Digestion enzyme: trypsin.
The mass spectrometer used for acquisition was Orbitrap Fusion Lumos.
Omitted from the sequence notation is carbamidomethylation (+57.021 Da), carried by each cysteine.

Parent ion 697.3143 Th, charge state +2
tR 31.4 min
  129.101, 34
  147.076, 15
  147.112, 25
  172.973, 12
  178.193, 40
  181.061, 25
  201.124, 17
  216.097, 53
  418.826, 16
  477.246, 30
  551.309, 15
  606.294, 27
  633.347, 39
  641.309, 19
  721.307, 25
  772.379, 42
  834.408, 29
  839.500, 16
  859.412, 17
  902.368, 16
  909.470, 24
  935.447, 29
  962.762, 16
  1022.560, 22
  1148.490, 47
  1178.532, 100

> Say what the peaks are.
[(1178.53, "y11"), (216.10, "b2"), (129.10, "y1-H2O"), (477.25, "y4"), (935.45, "y8"), (834.41, "y7"), (606.29, "y5"), (721.31, "y6"), (147.11, "y1")]

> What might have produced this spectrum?
SQGGETLDECGLK (99%)